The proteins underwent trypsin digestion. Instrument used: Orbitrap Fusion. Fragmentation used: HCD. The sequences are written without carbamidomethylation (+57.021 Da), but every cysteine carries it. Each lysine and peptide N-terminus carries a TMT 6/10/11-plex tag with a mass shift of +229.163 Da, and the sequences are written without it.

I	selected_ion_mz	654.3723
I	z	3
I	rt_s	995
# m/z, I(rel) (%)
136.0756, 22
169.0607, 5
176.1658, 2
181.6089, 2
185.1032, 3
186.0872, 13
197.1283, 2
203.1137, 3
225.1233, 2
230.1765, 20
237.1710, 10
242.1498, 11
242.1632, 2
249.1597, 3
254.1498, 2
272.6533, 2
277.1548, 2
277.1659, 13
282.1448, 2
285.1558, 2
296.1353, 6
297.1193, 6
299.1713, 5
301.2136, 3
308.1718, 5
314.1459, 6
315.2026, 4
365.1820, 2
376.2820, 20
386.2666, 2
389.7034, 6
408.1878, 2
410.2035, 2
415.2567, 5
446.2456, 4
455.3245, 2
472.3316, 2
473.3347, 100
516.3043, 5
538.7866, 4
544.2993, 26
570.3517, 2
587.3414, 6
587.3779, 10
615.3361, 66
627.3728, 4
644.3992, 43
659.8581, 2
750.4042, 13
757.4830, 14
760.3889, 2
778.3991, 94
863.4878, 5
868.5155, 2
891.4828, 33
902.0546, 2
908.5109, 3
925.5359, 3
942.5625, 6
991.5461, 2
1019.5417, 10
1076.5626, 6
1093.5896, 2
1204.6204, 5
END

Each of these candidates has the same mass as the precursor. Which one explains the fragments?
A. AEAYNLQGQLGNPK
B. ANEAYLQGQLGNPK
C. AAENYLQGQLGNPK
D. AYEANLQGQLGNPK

Best fit: B
Matching b and y ions: 12 for A, 15 for B, 13 for C and 12 for D.

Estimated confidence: 99%
Peak labels: {"y2": 473.33, "b5": 778.40, "b4": 615.34, "y4": 644.40, "b6": 891.48, "b3": 544.30, "Imm-Y": 136.08, "y1": 376.28, "y5": 757.48, "a5": 750.40, "int. QG": 186.09, "int. LQ": 242.15, "y2++": 237.17, "y3": 587.38, "b7": 1019.54, "y7": 942.56, "b8": 1076.56, "a4": 587.34, "b9": 1204.62, "b2": 415.26, "a3": 516.30, "a6": 863.49, "y4-NH3": 627.37, "b1": 301.21, "y7-NH3": 925.54, "a7": 991.55, "b5-H2O": 760.39, "int. YL": 277.15, "y6-NH3": 868.52, "y2-H2O": 455.32, "y3-NH3": 570.35}